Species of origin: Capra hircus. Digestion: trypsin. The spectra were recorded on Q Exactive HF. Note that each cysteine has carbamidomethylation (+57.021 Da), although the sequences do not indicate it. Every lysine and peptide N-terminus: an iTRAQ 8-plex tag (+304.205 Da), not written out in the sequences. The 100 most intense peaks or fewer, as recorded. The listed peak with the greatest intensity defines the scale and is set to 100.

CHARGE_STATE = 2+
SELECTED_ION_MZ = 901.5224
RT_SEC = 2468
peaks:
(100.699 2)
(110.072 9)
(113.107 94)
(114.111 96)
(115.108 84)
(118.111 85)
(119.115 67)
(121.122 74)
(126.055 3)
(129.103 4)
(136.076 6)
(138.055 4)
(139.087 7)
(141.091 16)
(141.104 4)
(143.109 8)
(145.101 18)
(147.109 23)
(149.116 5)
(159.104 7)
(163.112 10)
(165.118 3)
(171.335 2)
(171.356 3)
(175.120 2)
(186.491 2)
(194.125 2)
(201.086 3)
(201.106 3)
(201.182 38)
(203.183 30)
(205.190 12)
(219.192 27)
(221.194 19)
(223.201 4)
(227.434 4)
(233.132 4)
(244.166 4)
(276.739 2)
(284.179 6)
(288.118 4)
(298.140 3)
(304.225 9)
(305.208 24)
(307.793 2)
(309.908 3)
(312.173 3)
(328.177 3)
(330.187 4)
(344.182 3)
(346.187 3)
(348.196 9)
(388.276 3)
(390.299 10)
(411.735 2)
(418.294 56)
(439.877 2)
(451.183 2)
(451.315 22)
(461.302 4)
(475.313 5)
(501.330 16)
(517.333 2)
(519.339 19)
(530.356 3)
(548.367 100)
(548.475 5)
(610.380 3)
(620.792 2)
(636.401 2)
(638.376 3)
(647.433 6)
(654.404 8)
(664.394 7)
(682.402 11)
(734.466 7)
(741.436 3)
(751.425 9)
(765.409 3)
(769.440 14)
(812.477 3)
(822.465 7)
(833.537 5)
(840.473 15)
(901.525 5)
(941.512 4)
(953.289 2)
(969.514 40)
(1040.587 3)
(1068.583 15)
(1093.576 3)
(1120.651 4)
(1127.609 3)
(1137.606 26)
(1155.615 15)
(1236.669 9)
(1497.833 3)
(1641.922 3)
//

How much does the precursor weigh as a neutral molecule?
Take the m/z, subtract 1.00728, multiply what remains by 2, and you get 1801.030 Da.

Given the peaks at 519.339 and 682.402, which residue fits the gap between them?
Peak-to-peak difference 163.063; matches tyrosine (Y), residue mass 163.063.

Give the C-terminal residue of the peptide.
K, lysine.

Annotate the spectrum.
113.107 (reporter ion), 114.111 (reporter ion), 115.108 (reporter ion), 118.111 (reporter ion), 119.115 (reporter ion), 121.122 (reporter ion), 136.076 (imm. Y), 201.086 (int. AE), 288.118 (int. SAE), 305.208 (whole tag), 390.299 (a1), 418.294 (b1), 451.183 (int. YSAE), 451.315 (y1), 501.330 (b2-H2O), 519.339 (b2), 530.356 (y2-H2O), 548.367 (y2), 647.433 (y3), 654.404 (a3), 664.394 (b3-H2O), 682.402 (b3), 734.466 (y4), 741.436 (a4), 751.425 (b4-H2O), 769.440 (b4), 812.477 (a5), 822.465 (b5-H2O), 833.537 (y5), 840.473 (b5), 901.525 (prec++), 969.514 (b6), 1040.587 (a7), 1068.583 (b7), 1120.651 (y8), 1137.606 (b8-H2O), 1155.615 (b8), 1236.669 (b9-H2O)

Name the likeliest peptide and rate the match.
* LTYSAEVSVPK | 99%

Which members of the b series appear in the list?
b1, b2, b3, b4, b5, b6, b7 and b8.

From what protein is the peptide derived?
Peptidase M1 leukotriene A4 hydrolase/aminopeptidase C-terminal domain-containing protein (A0A8C2NL35), residues 303 to 313 (shared; other genes: 3).

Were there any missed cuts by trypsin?
Missed cleavages: none.